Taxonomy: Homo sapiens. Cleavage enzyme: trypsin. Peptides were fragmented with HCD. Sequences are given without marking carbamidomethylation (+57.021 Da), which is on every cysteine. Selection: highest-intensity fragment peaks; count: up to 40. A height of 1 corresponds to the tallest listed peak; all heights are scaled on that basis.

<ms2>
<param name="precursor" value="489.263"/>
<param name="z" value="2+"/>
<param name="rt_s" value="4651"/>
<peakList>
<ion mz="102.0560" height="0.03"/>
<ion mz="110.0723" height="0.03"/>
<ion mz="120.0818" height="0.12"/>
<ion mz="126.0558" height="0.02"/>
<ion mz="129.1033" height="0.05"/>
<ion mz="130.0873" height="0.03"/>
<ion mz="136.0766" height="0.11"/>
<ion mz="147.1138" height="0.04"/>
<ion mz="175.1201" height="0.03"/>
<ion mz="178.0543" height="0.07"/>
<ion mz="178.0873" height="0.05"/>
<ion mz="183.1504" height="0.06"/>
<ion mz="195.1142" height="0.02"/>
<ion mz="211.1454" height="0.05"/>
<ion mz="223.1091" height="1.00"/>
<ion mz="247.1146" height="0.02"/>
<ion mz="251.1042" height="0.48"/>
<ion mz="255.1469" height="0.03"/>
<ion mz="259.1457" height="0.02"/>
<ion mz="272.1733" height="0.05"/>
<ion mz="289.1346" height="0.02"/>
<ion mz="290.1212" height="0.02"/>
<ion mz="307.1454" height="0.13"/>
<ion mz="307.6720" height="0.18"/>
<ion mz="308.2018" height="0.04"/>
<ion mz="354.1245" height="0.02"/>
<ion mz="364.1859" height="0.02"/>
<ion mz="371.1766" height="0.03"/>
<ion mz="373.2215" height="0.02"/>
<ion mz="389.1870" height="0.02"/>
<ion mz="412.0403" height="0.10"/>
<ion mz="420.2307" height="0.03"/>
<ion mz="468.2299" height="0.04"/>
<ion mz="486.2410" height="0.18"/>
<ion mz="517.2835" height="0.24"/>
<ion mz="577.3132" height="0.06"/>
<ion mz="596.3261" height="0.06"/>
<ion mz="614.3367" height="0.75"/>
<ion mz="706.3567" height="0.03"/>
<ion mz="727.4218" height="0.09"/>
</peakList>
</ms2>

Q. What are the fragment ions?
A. {"147.1138": "y1", "307.1454": "y2", "420.2307": "y3", "517.2835": "y4", "259.1457": "y4 2+", "614.3367": "y5", "307.6720": "y5 2+", "727.4218": "y6", "251.1042": "b2", "364.1859": "b3", "129.1033": "y1-H2O", "130.0873": "y1-NH3", "289.1346": "y2-H2O", "290.1212": "y2-NH3", "223.1091": "a2", "183.1504": "int(LP-CO)", "195.1142": "int(PP)", "211.1454": "int(LP)", "371.1766": "int(PLC)", "468.2299": "int(PPLC)", "136.0766": "imm(Y)"}

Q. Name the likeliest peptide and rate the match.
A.
#1 SYLPPLCK - very strong

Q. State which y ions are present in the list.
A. y1, y2, y3, y4, y5 and y6.

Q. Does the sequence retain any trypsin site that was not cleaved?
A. No.

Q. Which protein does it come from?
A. Phosphorylase b kinase regulatory subunit alpha, liver isoform (PHKA2, P46019), residues 675 to 682.

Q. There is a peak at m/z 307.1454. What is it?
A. m/z 307.1454: y2, the last 2 residues (CK), charge 1+.